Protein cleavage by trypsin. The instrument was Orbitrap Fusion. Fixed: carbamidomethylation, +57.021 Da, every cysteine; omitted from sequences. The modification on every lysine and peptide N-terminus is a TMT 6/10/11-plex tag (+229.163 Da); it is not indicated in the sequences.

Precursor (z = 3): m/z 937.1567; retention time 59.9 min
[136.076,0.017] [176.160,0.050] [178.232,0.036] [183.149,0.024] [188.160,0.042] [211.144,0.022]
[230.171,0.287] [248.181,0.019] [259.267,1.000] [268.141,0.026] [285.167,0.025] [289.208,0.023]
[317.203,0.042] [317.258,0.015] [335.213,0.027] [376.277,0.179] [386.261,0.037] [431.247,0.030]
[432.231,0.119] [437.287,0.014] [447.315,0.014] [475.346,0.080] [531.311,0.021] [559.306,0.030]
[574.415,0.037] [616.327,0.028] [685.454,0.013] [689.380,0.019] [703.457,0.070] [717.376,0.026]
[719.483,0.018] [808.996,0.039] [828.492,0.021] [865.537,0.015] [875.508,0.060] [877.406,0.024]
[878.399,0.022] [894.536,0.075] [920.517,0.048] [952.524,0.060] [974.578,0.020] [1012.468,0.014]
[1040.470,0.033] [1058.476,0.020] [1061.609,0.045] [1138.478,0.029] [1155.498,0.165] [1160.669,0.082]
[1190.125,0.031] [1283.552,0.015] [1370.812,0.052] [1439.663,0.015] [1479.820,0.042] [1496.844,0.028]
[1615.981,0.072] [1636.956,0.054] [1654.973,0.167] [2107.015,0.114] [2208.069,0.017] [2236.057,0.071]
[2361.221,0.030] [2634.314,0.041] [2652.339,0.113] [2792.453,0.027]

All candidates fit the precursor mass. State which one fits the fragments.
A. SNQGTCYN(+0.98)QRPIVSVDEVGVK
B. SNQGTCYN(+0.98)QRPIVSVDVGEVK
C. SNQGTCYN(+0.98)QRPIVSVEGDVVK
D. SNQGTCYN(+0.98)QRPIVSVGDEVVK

Option D. b and y ions matched to peaks: 20 for A, 20 for B, 22 for C and 24 for D.

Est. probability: 0.99
Assigned peaks: {"136.08": "imm. Y", "230.17": "tag ion", "289.21": "a1", "317.20": "b1", "376.28": "y1", "431.25": "b2", "475.35": "y2", "531.31": "y8(2+)", "559.31": "b3", "574.42": "y3", "616.33": "b4", "685.45": "y4-18", "689.38": "a5", "703.46": "y4", "717.38": "b5", "875.51": "y6", "877.41": "b6", "974.58": "y7", "1040.47": "b7", "1061.61": "y8", "1138.48": "b8-17", "1155.50": "b8", "1160.67": "y9", "1190.13": "y19(2+)", "1283.55": "b9", "1370.81": "y11", "1439.66": "b10", "1636.96": "y13-18", "1654.97": "y13", "2107.02": "b17", "2208.07": "a18", "2236.06": "b18", "2361.22": "y19-18"}